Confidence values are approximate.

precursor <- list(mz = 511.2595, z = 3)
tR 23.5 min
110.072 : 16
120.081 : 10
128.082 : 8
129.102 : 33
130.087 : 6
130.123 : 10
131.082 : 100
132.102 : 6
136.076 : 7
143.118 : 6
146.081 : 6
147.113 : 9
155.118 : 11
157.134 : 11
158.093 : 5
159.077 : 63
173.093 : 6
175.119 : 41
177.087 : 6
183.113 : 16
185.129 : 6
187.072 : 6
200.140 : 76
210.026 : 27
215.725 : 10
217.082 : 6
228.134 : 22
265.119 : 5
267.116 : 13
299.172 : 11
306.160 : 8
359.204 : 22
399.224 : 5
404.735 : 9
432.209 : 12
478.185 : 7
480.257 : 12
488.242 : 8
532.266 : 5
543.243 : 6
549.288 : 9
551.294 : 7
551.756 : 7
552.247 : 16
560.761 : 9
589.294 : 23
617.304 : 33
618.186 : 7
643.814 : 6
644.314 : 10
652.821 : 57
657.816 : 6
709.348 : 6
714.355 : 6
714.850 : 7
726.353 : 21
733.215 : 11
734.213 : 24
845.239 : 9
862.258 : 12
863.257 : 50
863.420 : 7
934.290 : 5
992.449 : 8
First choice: NLALQEHHTEPSR 99%
Mods: none | Calculated mass: 1530.7539 Da | Mass error: +1.8 ppm | Backbone bonds with an ion: 10 of 12 | Protein match: 3-ketoacyl-CoA synthase (FAE, D8LTR7) | Organism: Ectocarpus siliculosus | Neutral mass: 1530.757 Da
Matched peaks: y1 = 175.119, y3 = 359.204, y4 = 488.242, y5 = 589.294, y6 = 726.353, y7 = 863.420, y7^2 = 432.209, y8 = 992.449, y9^2 = 560.761, y10^2 = 617.304, y11^2 = 652.821, b2 = 228.134, b3 = 299.172, y1-NH3 = 158.093, y9-H2O^2 = 551.756, y9-NH3^2 = 552.247, y11-H2O^2 = 643.814, a2 = 200.140, int. LA-CO = 157.134, int. LA = 185.129, imm H = 110.072

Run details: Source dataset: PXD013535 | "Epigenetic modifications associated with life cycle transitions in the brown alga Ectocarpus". This sample is of Ectocarpus siliculosus origin. The protease used was trypsin. Instrument: Q Exactive HF-X; fragmentation: HCD.